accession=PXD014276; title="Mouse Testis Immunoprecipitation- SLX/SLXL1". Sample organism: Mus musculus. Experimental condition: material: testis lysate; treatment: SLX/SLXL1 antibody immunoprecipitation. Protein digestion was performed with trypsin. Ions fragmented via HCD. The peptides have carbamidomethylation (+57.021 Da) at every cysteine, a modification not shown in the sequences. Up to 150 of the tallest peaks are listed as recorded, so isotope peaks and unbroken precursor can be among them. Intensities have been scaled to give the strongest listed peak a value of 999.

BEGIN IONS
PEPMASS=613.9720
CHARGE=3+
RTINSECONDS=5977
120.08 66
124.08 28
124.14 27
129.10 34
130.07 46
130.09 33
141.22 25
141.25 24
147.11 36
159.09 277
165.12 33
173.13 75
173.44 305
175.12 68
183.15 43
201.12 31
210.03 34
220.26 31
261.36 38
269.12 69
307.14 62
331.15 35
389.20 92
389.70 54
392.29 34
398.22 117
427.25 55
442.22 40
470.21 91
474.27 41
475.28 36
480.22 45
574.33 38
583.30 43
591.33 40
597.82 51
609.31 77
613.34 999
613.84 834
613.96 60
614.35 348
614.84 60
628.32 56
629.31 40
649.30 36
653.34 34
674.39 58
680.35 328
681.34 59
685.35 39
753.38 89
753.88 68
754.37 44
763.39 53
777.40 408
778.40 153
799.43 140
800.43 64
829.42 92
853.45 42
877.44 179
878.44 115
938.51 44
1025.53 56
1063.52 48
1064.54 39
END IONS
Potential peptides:
1. FIHPNPGNWPPIYCK: firm
Modified residues: only the fixed ones; Elemental formula: C88H122N22O20S; Mass error: +0.8 ppm; Protein: Protein maelstrom homolog (Mael, Q8BVN9); Residues: 202-216; Neutral mass: 1838.894 Da; Residues the ladder does not order: F1-H3, P4-N5, P6-G7
What each peak is:
- 120.08: imm F
- 129.10: y1-H2O
- 130.09: y1-NH3
- 147.11: y1
- 159.09: imm W
- 269.12: int NPG
- 307.14: y2
- 389.20: y6++
- 389.70: y6++ isotope
- 398.22: b3
- 470.21: y3
- 480.22: int PNPGN
- 583.30: y4
- 609.31: b5
- 629.31: b11++
- 680.35: y5
- 763.39: b7
- 777.40: y6
- 778.40: y6 isotope
- 877.44: b8
- 878.44: b8 isotope
- 1063.52: b9